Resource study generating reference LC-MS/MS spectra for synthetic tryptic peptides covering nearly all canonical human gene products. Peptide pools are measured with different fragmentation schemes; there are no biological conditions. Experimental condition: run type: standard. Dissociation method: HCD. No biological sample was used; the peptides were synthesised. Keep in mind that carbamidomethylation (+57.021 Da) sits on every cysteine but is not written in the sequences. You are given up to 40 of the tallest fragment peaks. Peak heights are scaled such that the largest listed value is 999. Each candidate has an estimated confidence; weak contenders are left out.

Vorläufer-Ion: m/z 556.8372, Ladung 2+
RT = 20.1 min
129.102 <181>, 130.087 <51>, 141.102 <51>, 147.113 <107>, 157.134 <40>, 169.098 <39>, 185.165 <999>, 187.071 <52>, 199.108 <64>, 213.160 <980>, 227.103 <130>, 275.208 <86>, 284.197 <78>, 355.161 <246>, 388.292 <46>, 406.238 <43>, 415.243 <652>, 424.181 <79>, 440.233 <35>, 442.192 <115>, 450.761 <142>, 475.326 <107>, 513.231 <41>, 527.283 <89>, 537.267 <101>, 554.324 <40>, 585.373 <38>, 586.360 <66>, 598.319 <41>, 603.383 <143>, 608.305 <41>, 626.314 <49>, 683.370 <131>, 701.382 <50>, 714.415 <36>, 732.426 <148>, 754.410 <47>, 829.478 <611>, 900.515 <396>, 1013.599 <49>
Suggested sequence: VLAPEQSLKK
Estimated probability: 99%
Calculated mass: 1111.6601 Da
Share of listed intensity explained: 89%
Backbone bonds with an ion: 9 of 9
Observed mass: 1111.660 Da
Peak assignments: a2 at 185.165; b2 at 213.160; y7^2+ at 415.243; y7 at 829.478; y8 at 900.515; PEQ internal at 355.161; y1-H2O at 129.102; y6 at 732.426; y5 at 603.383; y8^2+ at 450.761; PEQSLK internal at 683.370; PE internal at 227.103; PEQS internal at 442.192; y1 at 147.113; y4 at 475.326; y2 at 275.208; b3 at 284.197; y5-NH3 at 586.360; PE-CO internal at 199.108; y1-NH3 at 130.087; AP-CO internal at 141.102; y9 at 1013.599; y3 at 388.292; y7-H2O^2+ at 406.238; AP internal at 169.098; y5-H2O at 585.373; y6-H2O at 714.415